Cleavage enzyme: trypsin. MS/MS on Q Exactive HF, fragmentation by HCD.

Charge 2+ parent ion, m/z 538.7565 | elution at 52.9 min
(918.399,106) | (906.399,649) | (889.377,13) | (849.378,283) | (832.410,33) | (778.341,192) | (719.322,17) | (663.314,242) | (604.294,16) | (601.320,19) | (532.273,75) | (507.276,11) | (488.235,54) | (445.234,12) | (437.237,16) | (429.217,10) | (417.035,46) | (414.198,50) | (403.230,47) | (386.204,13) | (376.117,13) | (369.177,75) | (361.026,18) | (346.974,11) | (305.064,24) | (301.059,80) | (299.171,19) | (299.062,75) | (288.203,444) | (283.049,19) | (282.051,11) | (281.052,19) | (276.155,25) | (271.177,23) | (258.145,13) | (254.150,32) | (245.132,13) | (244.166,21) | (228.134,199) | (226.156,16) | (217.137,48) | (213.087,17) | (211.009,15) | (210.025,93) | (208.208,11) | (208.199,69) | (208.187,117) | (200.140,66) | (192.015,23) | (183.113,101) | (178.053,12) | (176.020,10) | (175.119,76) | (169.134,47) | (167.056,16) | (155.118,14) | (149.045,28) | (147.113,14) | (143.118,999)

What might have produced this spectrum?
[Carbamidomethyl]-LGADMEDLR
How sure: 85%
Other contenders: none found

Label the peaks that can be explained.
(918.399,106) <n/a> | (906.399,649) <y8+> | (889.377,13) <y8-NH3+> | (849.378,283) <y7+> | (832.410,33) <n/a> | (778.341,192) <y6+> | (719.322,17) <n/a> | (663.314,242) <y5+> | (604.294,16) <n/a> | (601.320,19) <n/a> | (532.273,75) <y4+> | (507.276,11) <n/a> | (488.235,54) <n/a> | (445.234,12) <n/a> | (437.237,16) <n/a> | (429.217,10) <n/a> | (417.035,46) <n/a> | (414.198,50) <b4+> | (403.230,47) <y3+> | (386.204,13) <y3-NH3+> | (376.117,13) <internal-DME> | (369.177,75) <n/a> | (361.026,18) <n/a> | (346.974,11) <n/a> | (305.064,24) <n/a> | (301.059,80) <n/a> | (299.171,19) <b3+> | (299.062,75) <n/a> | (288.203,444) <y2+> | (283.049,19) <n/a> | (282.051,11) <n/a> | (281.052,19) <n/a> | (276.155,25) <n/a> | (271.177,23) <a3+> | (258.145,13) <n/a> | (254.150,32) <n/a> | (245.132,13) <n/a> | (244.166,21) <n/a> | (228.134,199) <b2+> | (226.156,16) <n/a> | (217.137,48) <n/a> | (213.087,17) <n/a> | (211.009,15) <n/a> | (210.025,93) <n/a> | (208.208,11) <n/a> | (208.199,69) <n/a> | (208.187,117) <n/a> | (200.140,66) <a2+> | (192.015,23) <n/a> | (183.113,101) <n/a> | (178.053,12) <n/a> | (176.020,10) <n/a> | (175.119,76) <y1+> | (169.134,47) <n/a> | (167.056,16) <n/a> | (155.118,14) <n/a> | (149.045,28) <n/a> | (147.113,14) <n/a> | (143.118,999) <a1+>

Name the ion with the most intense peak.
m/z 143.118 is identified as a1+, representing the first residue (L), charge 1+, minus CO.

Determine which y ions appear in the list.
y1, y2, y3, y4, y5, y6, y7 and y8.

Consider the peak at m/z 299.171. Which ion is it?
m/z 299.171 = b3+; the first 3 residues (LGA), charge 1+.

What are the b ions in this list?
b2, b3 and b4.